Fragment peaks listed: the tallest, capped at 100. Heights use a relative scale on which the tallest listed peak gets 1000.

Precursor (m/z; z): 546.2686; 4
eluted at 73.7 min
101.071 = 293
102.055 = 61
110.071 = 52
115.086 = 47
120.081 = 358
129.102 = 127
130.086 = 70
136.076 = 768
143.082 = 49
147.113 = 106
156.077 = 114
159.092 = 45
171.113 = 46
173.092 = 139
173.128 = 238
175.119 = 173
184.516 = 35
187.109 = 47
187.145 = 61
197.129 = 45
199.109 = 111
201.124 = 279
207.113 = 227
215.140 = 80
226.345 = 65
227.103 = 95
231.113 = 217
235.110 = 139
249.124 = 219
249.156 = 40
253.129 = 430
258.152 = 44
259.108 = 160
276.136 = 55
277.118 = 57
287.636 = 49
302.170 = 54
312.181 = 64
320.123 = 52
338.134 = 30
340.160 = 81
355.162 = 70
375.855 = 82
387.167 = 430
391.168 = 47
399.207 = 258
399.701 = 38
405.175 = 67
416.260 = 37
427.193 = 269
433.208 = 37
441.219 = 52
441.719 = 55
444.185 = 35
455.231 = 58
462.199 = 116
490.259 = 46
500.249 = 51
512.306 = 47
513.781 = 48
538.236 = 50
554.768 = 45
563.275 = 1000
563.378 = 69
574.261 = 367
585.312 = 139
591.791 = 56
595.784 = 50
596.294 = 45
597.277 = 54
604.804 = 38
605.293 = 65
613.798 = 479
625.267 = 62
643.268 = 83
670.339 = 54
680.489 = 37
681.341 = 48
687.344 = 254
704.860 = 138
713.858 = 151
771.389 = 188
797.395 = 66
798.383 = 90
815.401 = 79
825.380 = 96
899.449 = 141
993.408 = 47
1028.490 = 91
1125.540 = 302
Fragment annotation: 175.119 is y1 | 312.181 is y2 | 399.207 is y3 | 585.312 is y4 | 771.389 is y5 | 899.449 is y6 | 1028.490 is y7 | 1125.540 is y8 | 563.275 is y8^2 | 375.855 is y8^3 | 613.798 is y9^2 | 670.339 is y10^2 | 713.858 is y11^2 | 235.110 is b2 | 643.268 is b6 | 441.219 is y6-H2O^2 | 441.719 is y6-NH3^2 | 554.768 is y8-NH3^2 | 604.804 is y9-H2O^2 | 605.293 is y9-NH3^2 | 704.860 is y11-H2O^2 | 462.199 is b5-H2O | 625.267 is b6-H2O | 825.380 is b8-H2O | 207.113 is a2 | 115.086 is int. AA-CO | 143.082 is int. AA | 171.113 is int. TP-CO | 173.128 is int. LS-CO | 187.145 is int. LT-CO | 197.129 is int. LT-H2O | 199.109 is int. TP | 201.124 is int. LS | 215.140 is int. LT | 227.103 is int. PE | 302.170 is int. SLT | 320.123 is int. SSY-H2O | 338.134 is int. SSY | 355.162 is int. PEQ | 444.185 is int. EQW | 597.277 is int. WK(+58.01)SH | 101.071 is Imm-Q | 102.055 is Imm-E | 110.071 is Imm-H | 136.076 is Imm-Y | 159.092 is Imm-W
Proposed peptide: YAASSYLSLTPEQWK(+58.01)SHR (75%)
Neutral mass: 2181.045 Da

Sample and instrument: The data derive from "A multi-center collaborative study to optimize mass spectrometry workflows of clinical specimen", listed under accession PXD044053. The sample analysed here came from Homo sapiens. The protease used was trypsin. Which fragmentation method? HCD.